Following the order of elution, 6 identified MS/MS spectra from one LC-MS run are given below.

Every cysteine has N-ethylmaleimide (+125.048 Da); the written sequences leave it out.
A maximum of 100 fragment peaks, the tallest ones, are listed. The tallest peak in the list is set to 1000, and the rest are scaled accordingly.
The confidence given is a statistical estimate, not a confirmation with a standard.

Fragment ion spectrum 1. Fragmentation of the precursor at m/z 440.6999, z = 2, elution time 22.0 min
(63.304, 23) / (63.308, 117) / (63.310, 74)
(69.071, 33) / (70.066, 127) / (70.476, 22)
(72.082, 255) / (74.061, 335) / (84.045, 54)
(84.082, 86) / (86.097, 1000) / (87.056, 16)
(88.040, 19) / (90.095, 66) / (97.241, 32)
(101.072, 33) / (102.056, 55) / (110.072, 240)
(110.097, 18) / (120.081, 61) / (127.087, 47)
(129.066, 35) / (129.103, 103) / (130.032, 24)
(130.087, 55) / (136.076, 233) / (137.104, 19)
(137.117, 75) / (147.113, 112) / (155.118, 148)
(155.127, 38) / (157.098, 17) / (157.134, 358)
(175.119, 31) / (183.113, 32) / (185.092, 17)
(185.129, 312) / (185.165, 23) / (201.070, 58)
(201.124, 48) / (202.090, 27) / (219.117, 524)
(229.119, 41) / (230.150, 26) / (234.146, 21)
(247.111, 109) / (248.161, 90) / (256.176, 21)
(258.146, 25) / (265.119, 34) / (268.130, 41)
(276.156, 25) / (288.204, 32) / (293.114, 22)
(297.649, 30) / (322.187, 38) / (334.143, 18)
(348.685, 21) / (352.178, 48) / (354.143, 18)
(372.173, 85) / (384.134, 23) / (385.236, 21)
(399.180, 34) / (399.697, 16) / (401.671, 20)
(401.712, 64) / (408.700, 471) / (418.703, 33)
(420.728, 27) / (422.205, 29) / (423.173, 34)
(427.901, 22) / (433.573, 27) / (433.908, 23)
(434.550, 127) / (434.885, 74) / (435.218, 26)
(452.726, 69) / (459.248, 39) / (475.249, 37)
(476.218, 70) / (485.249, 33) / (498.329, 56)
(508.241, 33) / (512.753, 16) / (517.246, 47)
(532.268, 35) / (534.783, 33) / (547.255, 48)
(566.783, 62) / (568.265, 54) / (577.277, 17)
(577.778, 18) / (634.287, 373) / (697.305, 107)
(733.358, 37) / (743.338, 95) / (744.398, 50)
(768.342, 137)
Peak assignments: 147.113 (y1 +K) | 248.161 (y2 +T) | 476.218 (y3 +C) | 547.255 (y4 +A) | 634.287 (y5 +S) | 733.358 (y6 +V) | 247.111 (b2 +M(ox)V) | 334.143 (b3 +S) | 129.103 (y1-18) | 130.087 (y1-17) | 230.150 (y2-18) | 183.113 (b2-64) | 219.117 (a2) | 408.700 (precursor-64^2+) | 258.146 (int. VSA) | 72.082 (imm. V) | 74.061 (imm. T) | 84.082 (imm. K-17)
Peptide: M(ox)VSACTK - 99%
Theoretical neutral mass: 879.3830 Da
Backbone bonds with an ion: 6 of 6
From protein: Protein ROP (Rop, Q07327)
Residues: 51-57
Stretches of unproven order: none

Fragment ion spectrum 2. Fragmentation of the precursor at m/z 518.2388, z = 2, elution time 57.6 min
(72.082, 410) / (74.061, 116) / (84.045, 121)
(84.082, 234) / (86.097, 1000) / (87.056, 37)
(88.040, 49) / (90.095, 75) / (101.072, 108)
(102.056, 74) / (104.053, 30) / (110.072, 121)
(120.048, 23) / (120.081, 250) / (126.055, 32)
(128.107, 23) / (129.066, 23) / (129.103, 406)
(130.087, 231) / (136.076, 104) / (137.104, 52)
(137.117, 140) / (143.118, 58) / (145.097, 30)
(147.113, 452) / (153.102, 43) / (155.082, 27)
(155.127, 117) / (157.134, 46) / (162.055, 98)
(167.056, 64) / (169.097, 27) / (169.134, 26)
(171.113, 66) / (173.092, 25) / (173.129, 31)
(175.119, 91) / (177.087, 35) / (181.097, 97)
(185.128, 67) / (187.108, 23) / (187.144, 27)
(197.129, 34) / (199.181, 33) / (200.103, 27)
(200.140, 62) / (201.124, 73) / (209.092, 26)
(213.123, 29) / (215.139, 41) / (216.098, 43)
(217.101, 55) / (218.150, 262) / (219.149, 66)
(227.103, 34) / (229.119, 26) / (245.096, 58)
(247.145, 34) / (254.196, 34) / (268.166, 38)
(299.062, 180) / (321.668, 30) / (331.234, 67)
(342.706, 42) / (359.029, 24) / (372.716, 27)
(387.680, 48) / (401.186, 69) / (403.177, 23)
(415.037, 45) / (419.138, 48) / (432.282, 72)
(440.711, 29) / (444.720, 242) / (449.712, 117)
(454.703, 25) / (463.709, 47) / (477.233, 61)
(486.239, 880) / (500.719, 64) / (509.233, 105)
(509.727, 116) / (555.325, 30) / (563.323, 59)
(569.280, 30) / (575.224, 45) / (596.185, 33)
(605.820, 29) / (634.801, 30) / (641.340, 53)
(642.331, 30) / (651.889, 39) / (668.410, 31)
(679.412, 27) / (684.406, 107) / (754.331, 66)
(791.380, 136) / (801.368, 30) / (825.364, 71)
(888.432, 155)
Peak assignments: 147.113 (y1 +K) | 218.150 (y2 +A) | 331.234 (y3 +I) | 432.282 (y4 +T) | 563.323 (y5 +M) | 791.380 (y6 +C) | 888.432 (y7 +P) | 444.720 (y7^2+) | 245.096 (b2 +M(ox)P) | 129.103 (y1-18) | 130.087 (y1-17) | 200.140 (y2-18) | 201.124 (y2-17) | 387.680 (y6-17^2+) | 181.097 (b2-64) | 754.331 (b6-64) | 825.364 (b7-64) | 120.048 (a1) | 217.101 (a2) | 486.239 (precursor-64^2+) | 509.233 (precursor-18^2+) | 509.727 (precursor-17^2+) | 74.061 (imm. T) | 84.082 (imm. K-17) | 86.097 (imm. L/I) | 104.053 (imm. M)
Peptide: M(ox)PCMTIAK - 99%
Theoretical neutral mass: 1034.4599 Da
Backbone bonds with an ion: 7 of 7
From protein: Heat shock protein 60A (Hsp60A, O02649)
Residues: 470-477
Stretches of unproven order: none

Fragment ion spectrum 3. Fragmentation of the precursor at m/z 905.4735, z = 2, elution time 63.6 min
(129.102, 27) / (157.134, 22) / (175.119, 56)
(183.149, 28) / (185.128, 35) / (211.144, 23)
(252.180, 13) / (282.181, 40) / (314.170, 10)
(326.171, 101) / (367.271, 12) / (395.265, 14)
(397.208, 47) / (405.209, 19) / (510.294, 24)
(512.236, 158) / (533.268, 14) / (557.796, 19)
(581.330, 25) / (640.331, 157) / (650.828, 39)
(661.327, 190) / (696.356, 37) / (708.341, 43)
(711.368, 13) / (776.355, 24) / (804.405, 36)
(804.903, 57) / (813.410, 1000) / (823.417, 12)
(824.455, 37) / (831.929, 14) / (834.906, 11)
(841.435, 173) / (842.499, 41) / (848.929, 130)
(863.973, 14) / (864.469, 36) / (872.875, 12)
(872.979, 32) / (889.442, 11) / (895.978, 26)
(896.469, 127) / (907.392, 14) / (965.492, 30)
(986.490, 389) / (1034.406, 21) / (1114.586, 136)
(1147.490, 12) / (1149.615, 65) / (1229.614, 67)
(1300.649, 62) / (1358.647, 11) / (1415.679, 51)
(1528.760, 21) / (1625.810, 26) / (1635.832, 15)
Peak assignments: 175.119 (y1 +R) | 405.209 (y3 +TE) | 533.268 (y4 +Q) | 661.327 (y5 +Q) | 776.355 (y6 +D) | 889.442 (y7 +L) | 986.490 (y8 +P) | 1114.586 (y9 +K) | 557.796 (y9^2+) | 1229.614 (y10 +D) | 1300.649 (y11 +A) | 650.828 (y11^2+) | 1415.679 (y12 +D) | 708.341 (y12^2+) | 1528.760 (y13 +L) | 1625.810 (y14 +P) | 813.410 (y14^2+) | 848.929 (y15^2+ +A) | 185.128 (b2 +IA) | 282.181 (b3 +P) | 395.265 (b4 +L) | 510.294 (b5 +D) | 581.330 (b6 +A) | 696.356 (b7 +D) | 824.455 (b8 +K) | 1149.615 (b11 +PLD) | 1635.832 (b15) | 804.405 (y14-18^2+) | 804.903 (y14-17^2+) | 157.134 (a2) | 367.271 (a4) | 896.469 (precursor-18^2+) | 183.149 (int. PL-28) | 211.144 (int. PL) | 326.171 (int. PLD) | 397.208 (int. APLD) | 512.236 (int. PLDAD) | 640.331 (int. PLDADK)
Peptide: IAPLDADKPLDQQTER - 99%
Theoretical neutral mass: 1808.9268 Da
Backbone bonds with an ion: 14 of 15
From protein: IGF-II mRNA-binding protein, isoform L (Imp, M9NF14)
Residues: 403-418
Stretches of unproven order: T14-E15

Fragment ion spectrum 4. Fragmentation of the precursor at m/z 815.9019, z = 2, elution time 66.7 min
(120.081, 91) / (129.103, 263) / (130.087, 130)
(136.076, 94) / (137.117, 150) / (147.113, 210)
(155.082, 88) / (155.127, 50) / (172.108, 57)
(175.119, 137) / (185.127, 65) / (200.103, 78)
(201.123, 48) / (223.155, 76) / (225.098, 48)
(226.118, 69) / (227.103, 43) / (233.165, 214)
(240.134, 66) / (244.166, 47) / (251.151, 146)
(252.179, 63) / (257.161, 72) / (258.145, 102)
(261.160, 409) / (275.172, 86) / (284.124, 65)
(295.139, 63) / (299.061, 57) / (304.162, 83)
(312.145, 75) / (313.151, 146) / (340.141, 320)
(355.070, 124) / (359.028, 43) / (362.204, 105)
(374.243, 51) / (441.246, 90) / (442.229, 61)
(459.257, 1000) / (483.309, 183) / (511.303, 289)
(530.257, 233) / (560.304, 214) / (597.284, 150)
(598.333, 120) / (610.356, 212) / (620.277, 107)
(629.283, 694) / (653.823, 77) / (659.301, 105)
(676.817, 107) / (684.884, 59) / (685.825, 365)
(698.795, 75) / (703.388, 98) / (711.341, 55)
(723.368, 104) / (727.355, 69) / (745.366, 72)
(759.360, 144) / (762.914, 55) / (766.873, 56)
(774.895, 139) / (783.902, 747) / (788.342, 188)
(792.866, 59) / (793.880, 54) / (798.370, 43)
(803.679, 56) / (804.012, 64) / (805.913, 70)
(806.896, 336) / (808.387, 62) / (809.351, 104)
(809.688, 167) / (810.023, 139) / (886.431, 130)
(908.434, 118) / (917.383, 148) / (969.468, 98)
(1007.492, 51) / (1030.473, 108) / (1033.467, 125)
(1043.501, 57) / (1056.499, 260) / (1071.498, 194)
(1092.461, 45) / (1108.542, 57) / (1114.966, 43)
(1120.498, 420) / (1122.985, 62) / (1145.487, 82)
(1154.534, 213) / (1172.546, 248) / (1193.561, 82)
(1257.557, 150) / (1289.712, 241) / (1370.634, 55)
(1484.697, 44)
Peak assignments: 147.113 (y1 +K) | 275.172 (y2 +Q) | 362.204 (y3 +S) | 459.257 (y4 +P) | 560.304 (y5 +T) | 723.368 (y6 +Y) | 886.431 (y7 +Y) | 1033.467 (y8 +M(ox)) | 1120.498 (y9 +S) | 1257.557 (y10 +H) | 629.283 (y10^2+) | 1370.634 (y11 +L) | 685.825 (y11^2+) | 759.360 (y12^2+ +F) | 261.160 (b2 +LF) | 374.243 (b3 +L) | 511.303 (b4 +H) | 598.333 (b5 +S) | 745.366 (b6 +M(ox)) | 908.434 (b7 +Y) | 1071.498 (b8 +Y) | 1172.546 (b9 +T) | 1484.697 (b12 +PSQ) | 129.103 (y1-18) | 130.087 (y1-17) | 257.161 (y2-18) | 258.145 (y2-17) | 441.246 (y4-18) | 442.229 (y4-17) | 969.468 (y8-64) | 1056.499 (y9-64) | 1193.561 (y10-64) | 597.284 (y10-64^2+) | 620.277 (y10-18^2+) | 653.823 (y11-64^2+) | 676.817 (y11-18^2+) | 727.355 (b6-18) | 1108.542 (b9-64) | 1154.534 (b9-18) | 233.165 (a2) | 483.309 (a4) | 1043.501 (a8) | 783.902 (precursor-64^2+) | 806.896 (precursor-18^2+) | 223.155 (int. LH-28) | 225.098 (int. HS) | 251.151 (int. LH) | 295.139 (int. PSQ-18) | 313.151 (int. PSQ) | 120.081 (imm. F) | 136.076 (imm. Y)
Peptide: LFLHSM(ox)YYTPSQK - 99%
Theoretical neutral mass: 1629.7861 Da
Backbone bonds with an ion: 12 of 12
From protein: Sphingosine-1-phosphate lyase (Sply, Q9V7Y2)
Residues: 533-545
Stretches of unproven order: none

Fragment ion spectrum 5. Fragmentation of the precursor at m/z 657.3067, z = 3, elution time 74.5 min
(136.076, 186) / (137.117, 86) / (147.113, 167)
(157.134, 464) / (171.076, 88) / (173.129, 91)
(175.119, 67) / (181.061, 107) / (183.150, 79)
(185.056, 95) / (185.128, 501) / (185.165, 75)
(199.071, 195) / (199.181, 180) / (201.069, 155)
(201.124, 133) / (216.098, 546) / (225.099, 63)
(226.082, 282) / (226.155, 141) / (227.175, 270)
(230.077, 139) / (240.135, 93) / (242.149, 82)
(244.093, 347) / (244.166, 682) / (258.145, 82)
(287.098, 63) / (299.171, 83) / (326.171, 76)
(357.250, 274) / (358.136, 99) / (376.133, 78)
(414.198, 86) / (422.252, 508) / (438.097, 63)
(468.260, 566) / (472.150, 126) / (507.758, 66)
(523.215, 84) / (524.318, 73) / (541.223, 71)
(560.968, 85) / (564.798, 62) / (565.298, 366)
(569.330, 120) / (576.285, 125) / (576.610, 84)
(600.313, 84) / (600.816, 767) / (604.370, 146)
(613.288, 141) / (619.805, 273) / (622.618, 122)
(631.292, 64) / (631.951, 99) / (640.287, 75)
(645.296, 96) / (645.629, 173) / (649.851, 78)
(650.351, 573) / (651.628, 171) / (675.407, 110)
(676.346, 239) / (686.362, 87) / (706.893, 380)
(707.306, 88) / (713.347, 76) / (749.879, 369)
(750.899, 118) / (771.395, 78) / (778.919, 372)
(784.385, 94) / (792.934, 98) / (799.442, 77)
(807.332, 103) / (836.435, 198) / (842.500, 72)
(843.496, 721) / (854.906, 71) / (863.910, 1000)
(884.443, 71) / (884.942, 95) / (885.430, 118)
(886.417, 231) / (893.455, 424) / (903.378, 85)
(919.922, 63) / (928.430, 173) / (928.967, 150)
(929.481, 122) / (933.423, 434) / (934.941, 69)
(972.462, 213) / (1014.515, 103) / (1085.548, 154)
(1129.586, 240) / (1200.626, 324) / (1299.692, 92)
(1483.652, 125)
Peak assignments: 147.113 (y1 +K) | 244.166 (y2 +P) | 357.250 (y3 +L) | 569.330 (y5 +PD) | 771.395 (y7 +DS) | 886.417 (y8 +D) | 1014.515 (y9 +K) | 507.758 (y9^2+) | 576.285 (y10^2+ +H) | 619.805 (y11^2+ +S) | 676.346 (y12^2+ +L) | 749.879 (y13^2+ +F) | 863.910 (y14^2+ +C) | 928.430 (y15^2+ +E) | 244.093 (b2 +NE) | 472.150 (b3 +C) | 807.332 (b13^2+) | 226.155 (y2-18) | 854.906 (y14-18^2+) | 919.922 (y15-17^2+) | 226.082 (b2-18) | 216.098 (a2) | 651.628 (precursor-17^3+) | 326.171 (int. PDL)
Peptide: NECFLSHKDDSPDLPK - 99%
Theoretical neutral mass: 1968.8887 Da
Backbone bonds with an ion: 13 of 15
From protein: Albumin (ALB, P02769)
Residues: 123-138
Stretches of unproven order: D10-S11, P12-D13

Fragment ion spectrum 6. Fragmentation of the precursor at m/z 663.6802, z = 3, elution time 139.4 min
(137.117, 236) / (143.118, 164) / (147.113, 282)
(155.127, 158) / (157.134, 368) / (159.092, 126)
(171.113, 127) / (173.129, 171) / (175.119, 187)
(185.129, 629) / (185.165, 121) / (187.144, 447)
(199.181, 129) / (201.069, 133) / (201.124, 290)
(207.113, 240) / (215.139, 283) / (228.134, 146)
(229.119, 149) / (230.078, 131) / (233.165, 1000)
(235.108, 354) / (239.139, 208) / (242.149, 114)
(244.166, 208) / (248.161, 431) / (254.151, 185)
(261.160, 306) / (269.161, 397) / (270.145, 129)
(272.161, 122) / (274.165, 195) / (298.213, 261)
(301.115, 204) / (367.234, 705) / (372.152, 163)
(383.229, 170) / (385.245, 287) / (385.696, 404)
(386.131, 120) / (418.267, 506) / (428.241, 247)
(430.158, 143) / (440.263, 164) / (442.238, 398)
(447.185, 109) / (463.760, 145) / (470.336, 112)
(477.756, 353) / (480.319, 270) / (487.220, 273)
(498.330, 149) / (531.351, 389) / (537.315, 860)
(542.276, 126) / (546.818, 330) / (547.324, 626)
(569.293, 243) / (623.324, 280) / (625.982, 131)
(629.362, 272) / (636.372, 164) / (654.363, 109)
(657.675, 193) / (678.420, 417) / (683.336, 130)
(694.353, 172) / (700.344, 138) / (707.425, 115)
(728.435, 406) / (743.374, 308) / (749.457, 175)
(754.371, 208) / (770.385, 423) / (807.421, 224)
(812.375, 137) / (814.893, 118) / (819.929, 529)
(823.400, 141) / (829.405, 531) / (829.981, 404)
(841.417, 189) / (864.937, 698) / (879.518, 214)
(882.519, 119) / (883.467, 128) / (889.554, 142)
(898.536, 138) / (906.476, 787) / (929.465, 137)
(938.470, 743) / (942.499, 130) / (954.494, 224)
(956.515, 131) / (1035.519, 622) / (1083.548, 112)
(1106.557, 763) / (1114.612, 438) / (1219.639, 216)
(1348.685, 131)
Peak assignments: 147.113 (y1 +K) | 248.161 (y2 +T) | 418.267 (y4 +GL) | 531.351 (y5 +L) | 678.420 (y6 +F) | 906.476 (y7 +C) | 1035.519 (y8 +E) | 1106.557 (y9 +A) | 1219.639 (y10 +L) | 1348.685 (y11 +E) | 743.374 (y12^2+ +H) | 807.421 (y13^2+ +K) | 864.937 (y14^2+ +D) | 938.470 (y15^2+ +F) | 625.982 (y15^3+) | 261.160 (b2 +LF) | 770.385 (b6) | 385.696 (b6^2+) | 883.467 (b7 +L) | 442.238 (b7^2+) | 477.756 (b8^2+ +A) | 1083.548 (b9 +E) | 542.276 (b9^2+) | 814.893 (b13^2+) | 201.124 (y4-17^2+) | 929.465 (y15-18^2+) | 233.165 (a2) | 657.675 (precursor-18^3+) | 254.151 (int. GLT-18) | 272.161 (int. GLT) | 385.245 (int. LGLT)
Peptide: LFDKHELAECFLGLTK - 99%
Theoretical neutral mass: 1988.0077 Da
Backbone bonds with an ion: 15 of 15
From protein: GTPase-GDP dissociation stimulator vimar (vimar, A1Z6S7)
Residues: 38-53
Stretches of unproven order: none

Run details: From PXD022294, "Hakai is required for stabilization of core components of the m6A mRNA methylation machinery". The specimen is from Drosophila melanogaster. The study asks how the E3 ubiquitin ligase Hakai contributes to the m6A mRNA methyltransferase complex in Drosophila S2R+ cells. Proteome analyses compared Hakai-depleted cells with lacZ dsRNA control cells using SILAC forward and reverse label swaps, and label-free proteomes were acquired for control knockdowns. Experimental condition: strain: S2R+; material: cells; silac mix: Hakai knockdown (heavy) vs lacZ control knockdown (light), forward. The protease here was trypsin. Which instrument and fragmentation? Q Exactive Plus and HCD.